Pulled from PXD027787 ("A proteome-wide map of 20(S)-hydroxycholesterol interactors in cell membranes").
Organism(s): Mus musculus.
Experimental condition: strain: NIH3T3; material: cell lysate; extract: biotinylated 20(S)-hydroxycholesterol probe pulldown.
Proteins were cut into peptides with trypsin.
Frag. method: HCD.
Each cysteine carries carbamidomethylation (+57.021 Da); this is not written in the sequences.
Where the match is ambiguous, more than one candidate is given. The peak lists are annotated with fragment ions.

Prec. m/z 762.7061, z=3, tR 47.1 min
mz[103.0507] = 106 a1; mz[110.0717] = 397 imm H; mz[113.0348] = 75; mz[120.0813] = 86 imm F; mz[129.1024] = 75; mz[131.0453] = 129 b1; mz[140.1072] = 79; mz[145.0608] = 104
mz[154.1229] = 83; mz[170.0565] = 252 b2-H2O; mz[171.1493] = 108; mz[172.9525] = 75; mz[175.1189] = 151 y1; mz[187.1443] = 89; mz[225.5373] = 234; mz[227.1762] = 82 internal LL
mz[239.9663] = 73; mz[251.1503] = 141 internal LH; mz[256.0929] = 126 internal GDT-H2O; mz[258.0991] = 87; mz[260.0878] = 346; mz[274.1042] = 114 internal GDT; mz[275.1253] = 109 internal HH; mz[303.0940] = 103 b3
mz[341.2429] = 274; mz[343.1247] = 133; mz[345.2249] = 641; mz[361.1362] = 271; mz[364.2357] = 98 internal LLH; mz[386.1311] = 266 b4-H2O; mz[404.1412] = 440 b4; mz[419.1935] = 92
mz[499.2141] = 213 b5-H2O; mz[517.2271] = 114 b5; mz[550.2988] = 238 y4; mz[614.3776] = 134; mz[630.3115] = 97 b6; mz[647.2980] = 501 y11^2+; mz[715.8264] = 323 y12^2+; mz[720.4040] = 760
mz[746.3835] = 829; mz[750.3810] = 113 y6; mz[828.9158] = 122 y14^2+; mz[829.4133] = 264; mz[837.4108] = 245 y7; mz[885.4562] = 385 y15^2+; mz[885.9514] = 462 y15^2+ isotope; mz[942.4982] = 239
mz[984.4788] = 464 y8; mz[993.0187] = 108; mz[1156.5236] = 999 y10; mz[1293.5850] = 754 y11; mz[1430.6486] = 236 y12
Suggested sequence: [+43.0058]-SGDTLLLLHHGDFSAEEVFR
Reliability: 70%
Measured neutral mass: 2285.096 Da